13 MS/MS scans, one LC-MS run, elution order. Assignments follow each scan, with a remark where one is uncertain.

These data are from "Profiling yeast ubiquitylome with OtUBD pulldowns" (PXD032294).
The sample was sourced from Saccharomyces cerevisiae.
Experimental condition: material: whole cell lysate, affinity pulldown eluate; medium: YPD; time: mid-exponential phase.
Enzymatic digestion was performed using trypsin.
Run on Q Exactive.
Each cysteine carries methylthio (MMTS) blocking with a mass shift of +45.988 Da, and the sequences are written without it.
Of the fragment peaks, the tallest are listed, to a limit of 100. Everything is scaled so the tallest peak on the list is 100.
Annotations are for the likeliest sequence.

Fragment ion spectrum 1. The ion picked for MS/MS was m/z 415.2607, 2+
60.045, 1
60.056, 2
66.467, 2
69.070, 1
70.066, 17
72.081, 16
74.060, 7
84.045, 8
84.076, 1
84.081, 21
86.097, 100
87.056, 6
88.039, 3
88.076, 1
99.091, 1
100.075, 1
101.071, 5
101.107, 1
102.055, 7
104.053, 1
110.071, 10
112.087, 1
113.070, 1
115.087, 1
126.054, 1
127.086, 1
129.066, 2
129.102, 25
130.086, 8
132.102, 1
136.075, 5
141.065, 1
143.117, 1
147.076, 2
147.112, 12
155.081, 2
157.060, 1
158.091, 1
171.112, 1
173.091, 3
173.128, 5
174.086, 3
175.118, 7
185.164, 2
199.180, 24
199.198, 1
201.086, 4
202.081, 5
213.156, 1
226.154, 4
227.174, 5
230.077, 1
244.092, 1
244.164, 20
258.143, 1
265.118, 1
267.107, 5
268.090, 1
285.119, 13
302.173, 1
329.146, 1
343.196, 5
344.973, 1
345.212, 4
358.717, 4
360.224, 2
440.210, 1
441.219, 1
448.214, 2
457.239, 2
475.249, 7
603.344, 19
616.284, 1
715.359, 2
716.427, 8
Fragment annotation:
147.112  y1
360.224  y3
475.249  y4
603.344  y5
302.173  y5 2+
716.427  y6
358.717  y6 2+
227.174  b2
129.102  y1-H2O
130.086  y1-NH3
343.196  y3-NH3
457.239  y4-H2O
199.180  a2
202.081  int. DN-CO
230.077  int. DN
329.146  int. DNV
72.081  imm. V
84.081  imm. K-NH3
86.097  imm. L/I
87.056  imm. N
88.039  imm. D
101.107  imm. K
Putative peptide: ILKDNVK
Confidence in the match: strong
Other possibilities: IIKDNVK - very weak
These differ only by I and L, which have the same mass.
Precursor error: -0.1 ppm; Observed mass: 828.507 Da; Residues the ladder does not order: N5-V6

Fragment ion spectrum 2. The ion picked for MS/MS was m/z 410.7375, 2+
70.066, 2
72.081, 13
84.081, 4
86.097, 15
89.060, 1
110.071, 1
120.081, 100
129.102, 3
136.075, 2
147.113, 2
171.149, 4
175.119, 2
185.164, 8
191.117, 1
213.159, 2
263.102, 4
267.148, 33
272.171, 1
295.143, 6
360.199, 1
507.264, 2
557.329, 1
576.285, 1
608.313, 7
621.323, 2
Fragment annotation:
175.119  y1
360.199  y3
507.264  y4
608.313  y5
213.159  b2
185.164  a2
72.081  imm. V
86.097  imm. L/I
120.081  imm. F
Putative peptide: VITFANR
Confidence in the match: strong
Precursor error: +0.2 ppm; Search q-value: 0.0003; Observed mass: 819.460 Da; Residues the ladder does not order: V1-I2, A5-N6

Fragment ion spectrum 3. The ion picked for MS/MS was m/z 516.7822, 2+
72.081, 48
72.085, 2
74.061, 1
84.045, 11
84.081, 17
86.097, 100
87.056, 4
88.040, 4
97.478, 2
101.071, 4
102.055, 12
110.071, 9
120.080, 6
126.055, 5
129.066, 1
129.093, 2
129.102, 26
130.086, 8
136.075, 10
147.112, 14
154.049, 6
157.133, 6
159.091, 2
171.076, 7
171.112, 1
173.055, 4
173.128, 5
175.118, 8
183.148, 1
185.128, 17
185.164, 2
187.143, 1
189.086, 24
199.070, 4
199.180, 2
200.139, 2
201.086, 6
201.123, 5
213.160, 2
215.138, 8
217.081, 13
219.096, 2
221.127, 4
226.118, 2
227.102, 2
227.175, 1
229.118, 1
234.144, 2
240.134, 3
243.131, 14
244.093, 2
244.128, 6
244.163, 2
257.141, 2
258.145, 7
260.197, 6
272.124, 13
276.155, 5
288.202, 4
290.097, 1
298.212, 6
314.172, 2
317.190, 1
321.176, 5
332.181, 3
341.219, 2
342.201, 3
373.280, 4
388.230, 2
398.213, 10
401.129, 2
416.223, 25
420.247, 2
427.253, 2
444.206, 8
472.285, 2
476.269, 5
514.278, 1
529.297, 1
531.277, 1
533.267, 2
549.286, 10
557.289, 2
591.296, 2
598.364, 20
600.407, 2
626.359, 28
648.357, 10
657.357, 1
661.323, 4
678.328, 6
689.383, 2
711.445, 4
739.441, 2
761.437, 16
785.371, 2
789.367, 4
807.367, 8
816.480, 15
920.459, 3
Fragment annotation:
147.112  y1
234.144  y2
321.176  y3
420.247  y4
549.286  y5
648.357  y6
761.437  y7
173.055  b2
272.124  b3
129.102  y1-H2O
130.086  y1-NH3
531.277  y5-H2O
88.040  a1
244.128  a3
342.201  int. LVE
72.081  imm. V
84.045  imm. E-H2O
84.081  imm. K-NH3
86.097  imm. L/I
102.055  imm. E
Putative peptide: DGVLVEVSSK
Confidence in the match: very strong
Precursor error: -0.0 ppm; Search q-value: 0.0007; Observed mass: 1031.550 Da; Residues the ladder does not order: D1-G2

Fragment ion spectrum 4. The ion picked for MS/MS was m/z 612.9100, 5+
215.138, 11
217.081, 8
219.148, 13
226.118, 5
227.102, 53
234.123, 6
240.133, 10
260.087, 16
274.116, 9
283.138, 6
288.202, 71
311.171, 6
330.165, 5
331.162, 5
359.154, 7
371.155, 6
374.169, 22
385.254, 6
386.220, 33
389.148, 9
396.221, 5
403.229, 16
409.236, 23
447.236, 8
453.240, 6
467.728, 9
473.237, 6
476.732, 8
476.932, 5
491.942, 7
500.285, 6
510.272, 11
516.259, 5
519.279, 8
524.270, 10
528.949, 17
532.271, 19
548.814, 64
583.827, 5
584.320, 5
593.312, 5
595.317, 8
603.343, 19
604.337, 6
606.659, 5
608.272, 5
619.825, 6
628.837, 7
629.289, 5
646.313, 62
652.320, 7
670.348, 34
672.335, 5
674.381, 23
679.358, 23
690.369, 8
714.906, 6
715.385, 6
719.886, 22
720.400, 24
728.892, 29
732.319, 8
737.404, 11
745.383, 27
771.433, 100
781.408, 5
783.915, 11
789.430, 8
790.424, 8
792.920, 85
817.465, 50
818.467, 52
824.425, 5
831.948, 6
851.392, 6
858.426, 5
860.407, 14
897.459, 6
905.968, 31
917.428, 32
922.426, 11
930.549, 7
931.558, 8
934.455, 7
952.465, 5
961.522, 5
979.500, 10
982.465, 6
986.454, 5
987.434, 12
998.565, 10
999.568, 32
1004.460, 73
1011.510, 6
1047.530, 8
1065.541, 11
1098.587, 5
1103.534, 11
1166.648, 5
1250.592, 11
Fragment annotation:
288.202  y2
403.229  y3
532.271  y4
646.313  y5
745.383  y6
860.407  y7
917.428  y8
1004.460  y9
1103.534  y10
1250.592  y11
396.221  b6 2+
1098.587  b9
593.312  b10 2+
628.837  b11 2+
679.358  b12 2+
453.240  b12 3+
728.892  b13 2+
792.920  b14 2+
528.949  b14 3+
905.968  b16 2+
979.500  b17 2+
629.289  y5-NH3
986.454  y9-H2O
987.434  y9-NH3
619.825  b11-H2O 2+
670.348  b12-H2O 2+
719.886  b13-H2O 2+
783.915  b14-H2O 2+
897.459  b16-NH3 2+
226.118  int. QP
227.102  int. PE
260.087  int. SGD
359.154  int. VSGD
374.169  int. PEF
473.237  int. PEFV
Putative peptide: KIFHQHGIHSATVQPEFVSGDVNEDIR
Confidence in the match: very strong
Precursor error: -2.5 ppm; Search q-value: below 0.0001; Observed mass: 3059.514 Da; Residues the ladder does not order: K1-H6, G7-H9, P15-E16, I26-R27
Probable co-eluting peptide: EKQFHPANLPASEVLR (3+), giving y5 603.343, y6 674.381, y7 771.433, b8 952.465, y9 998.565, b9 1065.541, y11 1166.648

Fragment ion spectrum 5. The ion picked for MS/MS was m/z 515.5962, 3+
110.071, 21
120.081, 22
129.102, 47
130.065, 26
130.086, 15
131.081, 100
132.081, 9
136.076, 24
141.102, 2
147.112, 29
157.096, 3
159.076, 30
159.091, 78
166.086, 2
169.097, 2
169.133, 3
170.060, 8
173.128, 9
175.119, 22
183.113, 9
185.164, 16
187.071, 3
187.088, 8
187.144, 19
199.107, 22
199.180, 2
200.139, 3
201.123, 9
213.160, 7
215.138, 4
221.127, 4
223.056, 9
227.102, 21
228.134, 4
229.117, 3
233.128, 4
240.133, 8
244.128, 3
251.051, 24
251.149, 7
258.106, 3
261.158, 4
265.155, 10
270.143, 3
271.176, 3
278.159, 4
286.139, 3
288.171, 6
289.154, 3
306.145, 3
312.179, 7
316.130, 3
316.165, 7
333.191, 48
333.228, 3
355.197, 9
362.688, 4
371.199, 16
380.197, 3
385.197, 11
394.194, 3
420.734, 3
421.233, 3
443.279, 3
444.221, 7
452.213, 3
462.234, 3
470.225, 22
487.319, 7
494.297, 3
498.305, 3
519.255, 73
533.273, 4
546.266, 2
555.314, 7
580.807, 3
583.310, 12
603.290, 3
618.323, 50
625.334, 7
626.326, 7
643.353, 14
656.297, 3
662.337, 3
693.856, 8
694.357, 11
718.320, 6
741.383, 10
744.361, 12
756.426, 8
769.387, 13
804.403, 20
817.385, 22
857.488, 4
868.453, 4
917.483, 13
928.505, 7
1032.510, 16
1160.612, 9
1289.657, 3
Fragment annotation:
147.112  y1
333.191  y2
462.234  y3
519.255  y4
618.323  y5
804.403  y6
917.483  y7
1032.510  y8
1160.612  y9
580.807  y9 2+
1289.657  y10
693.856  y11 2+
159.076  b2
741.383  b7
129.102  y1-H2O
130.086  y1-NH3
316.165  y2-NH3
444.221  y3-H2O
394.194  y6-NH3 2+
533.273  b10-H2O 2+
131.081  a2
228.134  a3
141.102  int. AP-CO
157.096  int. VG
169.097  int. AP
187.071  int. GE
199.107  int. PE-CO
201.123  int. DI-CO
227.102  int. PE
229.117  int. DI
244.128  int. KD
286.139  int. VGE
316.130  int. EW
355.197  int. PEK
470.225  int. PEKD
583.310  int. PEKDI
769.387  int. PEKDIW
159.091  imm. W
694.357  y11 2+ M+1
Putative peptide: SAPEKDIWVGEWK
Confidence in the match: very strong
Precursor error: -0.2 ppm; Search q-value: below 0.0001; Observed mass: 1543.767 Da; Residues the ladder does not order: S1-A2

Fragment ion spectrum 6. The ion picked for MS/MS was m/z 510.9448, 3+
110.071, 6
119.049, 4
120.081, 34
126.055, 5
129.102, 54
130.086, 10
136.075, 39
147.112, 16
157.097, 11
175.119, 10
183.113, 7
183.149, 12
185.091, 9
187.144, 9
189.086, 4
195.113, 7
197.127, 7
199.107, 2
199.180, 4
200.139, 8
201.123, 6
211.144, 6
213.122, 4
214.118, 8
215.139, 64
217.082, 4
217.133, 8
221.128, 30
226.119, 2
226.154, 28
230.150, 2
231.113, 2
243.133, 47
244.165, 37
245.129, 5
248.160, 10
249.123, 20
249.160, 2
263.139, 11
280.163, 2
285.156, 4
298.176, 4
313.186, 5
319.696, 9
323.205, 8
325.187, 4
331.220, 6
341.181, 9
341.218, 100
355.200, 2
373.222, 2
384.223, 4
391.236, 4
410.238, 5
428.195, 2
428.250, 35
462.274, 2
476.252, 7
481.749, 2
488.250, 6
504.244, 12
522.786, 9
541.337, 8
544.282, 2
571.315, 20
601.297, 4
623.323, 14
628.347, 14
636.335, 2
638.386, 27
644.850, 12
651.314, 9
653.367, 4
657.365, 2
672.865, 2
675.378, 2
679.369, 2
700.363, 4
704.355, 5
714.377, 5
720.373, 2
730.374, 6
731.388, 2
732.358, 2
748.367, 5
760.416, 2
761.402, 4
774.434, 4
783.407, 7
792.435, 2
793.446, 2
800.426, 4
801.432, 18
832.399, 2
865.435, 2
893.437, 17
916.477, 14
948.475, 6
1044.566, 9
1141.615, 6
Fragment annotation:
147.112  y1
244.165  y2
341.218  y3
428.250  y4
541.337  y5
638.386  y6
319.696  y6 2+
916.477  y8
1044.566  y9
522.786  y9 2+
1141.615  y10
571.315  y10 2+
644.850  y11 2+
243.133  b2
730.374  b6
893.437  b7
129.102  y1-H2O
130.086  y1-NH3
226.154  y2-H2O
323.205  y3-H2O
410.238  y4-H2O
636.335  y11-NH3 2+
700.363  y12-H2O 2+
215.139  a2
157.097  int. SP-CO
183.113  int. LS-H2O
183.149  int. PL-CO
185.091  int. SP
195.113  int. PP
201.123  int. LS
211.144  int. PL
217.133  int. FP-CO
245.129  int. FP
280.163  int. PLS-H2O
298.176  int. PLS
341.181  int. PKD
373.222  int. FPK
488.250  int. FPKD
504.244  int. PKDY
601.297  int. PKDYP
714.377  int. PKDYPL
120.081  imm. F
136.075  imm. Y
Putative peptide: LEFPKDYPLSPPK
Confidence in the match: very strong
Precursor error: -0.3 ppm; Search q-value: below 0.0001; Observed mass: 1529.813 Da; Residues the ladder does not order: L1-E2

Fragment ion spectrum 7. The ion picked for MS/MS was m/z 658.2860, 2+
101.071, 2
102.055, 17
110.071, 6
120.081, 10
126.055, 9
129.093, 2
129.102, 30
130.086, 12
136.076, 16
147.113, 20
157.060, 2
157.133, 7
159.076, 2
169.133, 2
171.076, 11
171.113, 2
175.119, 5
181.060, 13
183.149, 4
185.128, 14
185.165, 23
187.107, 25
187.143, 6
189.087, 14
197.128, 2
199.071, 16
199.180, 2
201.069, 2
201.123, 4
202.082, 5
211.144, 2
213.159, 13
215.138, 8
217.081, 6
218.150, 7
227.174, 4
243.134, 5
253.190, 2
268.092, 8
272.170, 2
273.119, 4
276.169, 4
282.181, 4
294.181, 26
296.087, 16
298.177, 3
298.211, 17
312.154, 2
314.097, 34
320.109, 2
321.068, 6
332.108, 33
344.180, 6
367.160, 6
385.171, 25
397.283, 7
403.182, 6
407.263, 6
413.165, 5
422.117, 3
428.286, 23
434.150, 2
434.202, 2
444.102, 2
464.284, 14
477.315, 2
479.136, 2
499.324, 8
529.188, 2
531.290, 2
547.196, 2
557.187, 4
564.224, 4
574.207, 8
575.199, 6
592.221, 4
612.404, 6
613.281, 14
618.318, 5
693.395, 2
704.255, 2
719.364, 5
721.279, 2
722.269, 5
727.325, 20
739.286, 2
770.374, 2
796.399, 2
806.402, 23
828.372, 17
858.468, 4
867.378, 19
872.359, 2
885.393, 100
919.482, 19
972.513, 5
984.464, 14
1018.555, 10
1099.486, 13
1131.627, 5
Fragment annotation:
147.113  y1
294.181  y2
407.263  y3
464.284  y4
613.281  y5
727.325  y6
828.372  y7
885.393  y8
984.464  y9
1099.486  y10
217.081  b2
332.108  b3
129.102  y1-H2O
130.086  y1-NH3
276.169  y2-H2O
867.378  y8-H2O
199.071  b2-H2O
314.097  b3-H2O
413.165  b4-H2O
102.055  a1
189.087  a2
159.076  int. GT
171.113  int. GL
273.119  int. GTN
320.109  int. CGL
321.068  int. NCG
422.117  int. GTNC
434.150  int. NCGL
120.081  imm. F
Putative peptide: ESDVGTNCGLFK
Confidence in the match: very strong
Precursor error: -0.7 ppm; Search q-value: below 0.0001; Observed mass: 1314.557 Da; Residues the ladder does not order: E1-S2

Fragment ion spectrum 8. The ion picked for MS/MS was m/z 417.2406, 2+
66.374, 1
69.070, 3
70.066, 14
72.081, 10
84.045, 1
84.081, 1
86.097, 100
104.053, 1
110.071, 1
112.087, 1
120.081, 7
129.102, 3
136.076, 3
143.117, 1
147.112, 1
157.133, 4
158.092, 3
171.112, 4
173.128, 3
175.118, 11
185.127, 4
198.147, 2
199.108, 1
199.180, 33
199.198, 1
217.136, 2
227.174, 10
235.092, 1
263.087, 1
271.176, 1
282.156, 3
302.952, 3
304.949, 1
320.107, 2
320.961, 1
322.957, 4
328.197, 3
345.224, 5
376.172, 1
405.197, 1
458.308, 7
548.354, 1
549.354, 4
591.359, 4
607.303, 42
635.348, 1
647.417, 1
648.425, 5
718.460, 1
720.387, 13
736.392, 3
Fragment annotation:
175.118  y1
345.224  y3
458.308  y4
607.303  y5
720.387  y6
227.174  b2
376.172  b3
158.092  y1-NH3
271.176  y2-NH3
328.197  y3-NH3
199.180  a2
143.117  int. LG-CO
171.112  int. LG
235.092  int. LC-CO
263.087  int. LC
320.107  int. CLG
86.097  imm. L/I
112.087  imm. R-NH3
Putative peptide: ILCLGIR
Confidence in the match: very strong
Precursor error: +0.4 ppm; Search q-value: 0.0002; Observed mass: 832.467 Da; Residues the ladder does not order: G5-I6

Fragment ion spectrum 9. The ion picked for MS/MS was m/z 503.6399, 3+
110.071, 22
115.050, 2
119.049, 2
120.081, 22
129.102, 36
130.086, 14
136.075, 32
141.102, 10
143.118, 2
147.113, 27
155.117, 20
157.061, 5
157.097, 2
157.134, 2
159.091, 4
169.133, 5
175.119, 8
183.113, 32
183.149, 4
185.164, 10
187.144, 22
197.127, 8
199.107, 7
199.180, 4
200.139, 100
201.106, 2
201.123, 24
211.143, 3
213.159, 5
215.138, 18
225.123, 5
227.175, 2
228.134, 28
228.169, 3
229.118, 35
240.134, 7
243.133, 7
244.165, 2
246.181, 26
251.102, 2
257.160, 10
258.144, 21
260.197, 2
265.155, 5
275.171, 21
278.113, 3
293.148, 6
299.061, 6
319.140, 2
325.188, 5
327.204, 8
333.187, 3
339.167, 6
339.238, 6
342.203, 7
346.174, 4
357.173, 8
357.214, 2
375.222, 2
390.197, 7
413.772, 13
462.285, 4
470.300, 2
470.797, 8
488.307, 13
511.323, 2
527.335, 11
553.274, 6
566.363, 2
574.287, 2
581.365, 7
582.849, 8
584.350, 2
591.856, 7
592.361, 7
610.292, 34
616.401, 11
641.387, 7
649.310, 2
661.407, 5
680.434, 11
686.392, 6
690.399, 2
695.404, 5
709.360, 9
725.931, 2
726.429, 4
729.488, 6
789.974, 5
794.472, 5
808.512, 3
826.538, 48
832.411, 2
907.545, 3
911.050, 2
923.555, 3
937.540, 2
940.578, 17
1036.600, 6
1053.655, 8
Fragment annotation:
147.113  y1
246.181  y2
375.222  y3
488.307  y4
616.401  y5
729.488  y6
826.538  y7
413.772  y7 2+
940.578  y8
470.797  y8 2+
1053.655  y9
527.335  y9 2+
591.856  y10 2+
641.387  y11 2+
228.134  b2
327.204  b3
129.102  y1-H2O
130.086  y1-NH3
228.169  y2-H2O
357.214  y3-H2O
470.300  y4-H2O
923.555  y8-NH3
462.285  y8-NH3 2+
582.849  y10-H2O 2+
200.139  a2
325.188  int. INP
339.167  int. EIN-H2O
339.238  int. PLK
342.203  int. LVE
357.173  int. EIN
581.365  int. PLKLE
680.434  int. PLKLEV
592.361  y10 2+ M+1
Putative peptide: NLVEINPLKLEVK
Confidence in the match: very strong
Precursor error: +0.3 ppm; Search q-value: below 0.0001; Observed mass: 1507.898 Da; Residues the ladder does not order: N1-L2

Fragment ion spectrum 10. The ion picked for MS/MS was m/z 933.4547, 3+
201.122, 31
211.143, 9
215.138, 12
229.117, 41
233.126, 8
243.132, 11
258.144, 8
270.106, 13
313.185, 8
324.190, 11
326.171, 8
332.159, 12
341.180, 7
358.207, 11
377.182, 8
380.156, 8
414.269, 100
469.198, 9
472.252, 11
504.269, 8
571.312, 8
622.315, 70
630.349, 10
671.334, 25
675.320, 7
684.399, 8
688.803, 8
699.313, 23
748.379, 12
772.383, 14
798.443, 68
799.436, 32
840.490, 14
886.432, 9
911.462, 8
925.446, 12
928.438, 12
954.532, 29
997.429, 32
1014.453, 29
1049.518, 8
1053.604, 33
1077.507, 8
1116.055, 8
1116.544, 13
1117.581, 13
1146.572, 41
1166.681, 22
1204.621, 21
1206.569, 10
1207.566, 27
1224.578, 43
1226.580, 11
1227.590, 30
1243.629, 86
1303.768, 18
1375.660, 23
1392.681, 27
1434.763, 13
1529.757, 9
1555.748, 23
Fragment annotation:
358.207  y3
472.252  y4
571.312  y5
684.399  y6
799.436  y7
1049.518  y9
1146.572  y10
1243.629  y11
622.315  y11 2+
1014.453  b8
1224.578  b10
1392.681  b12
1555.748  b13
341.180  y3-NH3
997.429  b8-NH3
1206.569  b10-H2O
1207.566  b10-NH3
1375.660  b12-NH3
326.171  int. IDP
332.159  int. PAY
Putative peptide: QDLYEHIDPLPAYPPSYDLVNPNK
Confidence in the match: strong
Precursor error: -6.3 ppm; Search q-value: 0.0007; Observed mass: 2797.342 Da; Residues the ladder does not order: Q1-D8, P9-L10, P11-A12, S16-Y17, P22-K24

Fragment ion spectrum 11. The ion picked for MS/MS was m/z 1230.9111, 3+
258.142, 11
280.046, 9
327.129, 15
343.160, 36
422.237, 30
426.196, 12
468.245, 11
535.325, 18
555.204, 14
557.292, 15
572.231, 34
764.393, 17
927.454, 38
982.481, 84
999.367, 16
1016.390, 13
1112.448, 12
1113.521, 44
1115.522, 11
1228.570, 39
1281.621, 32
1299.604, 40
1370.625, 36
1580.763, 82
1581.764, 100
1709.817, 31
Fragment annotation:
422.237  y3
535.325  y4
764.393  y6
927.454  y7
1113.521  y8
1228.570  y9
1299.604  y10
1370.625  y11
1580.763  y13
1709.817  y14
1281.621  y22 2+
343.160  b3
572.231  b5
1016.390  b8
258.142  y2-NH3
555.204  b5-NH3
999.367  b8-NH3
1112.448  b9-NH3
327.129  int. PDN
426.196  int. PDNV
468.245  int. PLAAD
1581.764  y13 M+1
Putative peptide: DNLNDWEELPDNVKEGLEPLAADWYNDIFQK
Confidence in the match: strong
Precursor error: -1.3 ppm; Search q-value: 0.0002; Observed mass: 3689.711 Da; Residues the ladder does not order: D1-L3, N4-D5, W6-E8, P10-L17, P19-L20, N26-D27, F29-K31

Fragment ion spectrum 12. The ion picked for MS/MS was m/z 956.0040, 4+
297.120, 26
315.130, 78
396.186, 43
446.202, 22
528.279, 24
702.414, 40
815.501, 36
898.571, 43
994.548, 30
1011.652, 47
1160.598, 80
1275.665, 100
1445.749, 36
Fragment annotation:
702.414  y6
815.501  y7
1445.749  y13
315.130  b3
994.548  b18 2+
297.120  b3-H2O
396.186  b4-H2O
Putative peptide: ENAVLYKPTFLANQITLALM(+15.99)QGLDTEDLTNQLVK
Confidence in the match: weak
Observed mass: 3819.987 Da

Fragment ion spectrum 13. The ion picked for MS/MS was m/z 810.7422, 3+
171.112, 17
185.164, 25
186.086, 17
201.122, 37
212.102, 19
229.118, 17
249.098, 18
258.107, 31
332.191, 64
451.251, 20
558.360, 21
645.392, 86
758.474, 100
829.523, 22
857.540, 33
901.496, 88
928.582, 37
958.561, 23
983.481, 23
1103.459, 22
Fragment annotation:
332.191  y3
558.360  y5
645.392  y6
758.474  y7
857.540  y8
928.582  y9
258.107  b3
1103.459  b10
171.112  int. VA
186.086  int. AN
201.122  int. LS
Putative peptide: EGALVFSSCYVANDAVLSLLGQK
Confidence in the match: strong
Precursor error: +3.2 ppm; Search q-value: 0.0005; Observed mass: 2429.205 Da; Residues the ladder does not order: E1-A3, L4-Y10, V11-D14, G21-K23